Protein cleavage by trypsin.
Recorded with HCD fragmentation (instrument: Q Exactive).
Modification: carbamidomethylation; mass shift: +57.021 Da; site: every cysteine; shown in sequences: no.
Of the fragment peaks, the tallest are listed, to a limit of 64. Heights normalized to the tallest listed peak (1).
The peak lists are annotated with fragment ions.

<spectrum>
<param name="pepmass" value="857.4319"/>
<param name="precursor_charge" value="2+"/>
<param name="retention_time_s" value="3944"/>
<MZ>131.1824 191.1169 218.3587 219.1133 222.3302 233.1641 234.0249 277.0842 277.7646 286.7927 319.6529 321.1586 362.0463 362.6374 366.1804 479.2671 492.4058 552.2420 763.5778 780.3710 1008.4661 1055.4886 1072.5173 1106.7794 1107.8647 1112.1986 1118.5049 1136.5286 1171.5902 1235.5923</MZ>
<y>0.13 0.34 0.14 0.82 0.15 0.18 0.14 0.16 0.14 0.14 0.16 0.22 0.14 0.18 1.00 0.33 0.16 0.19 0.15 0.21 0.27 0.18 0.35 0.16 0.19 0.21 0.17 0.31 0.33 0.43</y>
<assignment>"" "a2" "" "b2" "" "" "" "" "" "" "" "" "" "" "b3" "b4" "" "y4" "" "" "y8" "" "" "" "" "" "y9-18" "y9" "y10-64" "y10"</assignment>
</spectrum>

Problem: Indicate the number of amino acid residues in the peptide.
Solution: 14 residues long.

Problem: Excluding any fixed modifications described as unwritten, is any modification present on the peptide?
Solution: Yes, oxidation on M13.

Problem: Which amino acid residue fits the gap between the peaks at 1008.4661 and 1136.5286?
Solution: A gap of 128.0625 fits glutamine (Q), residue mass 128.0586.

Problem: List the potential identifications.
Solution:
- AFFLVQDIIDETM(ox)R, high, 99%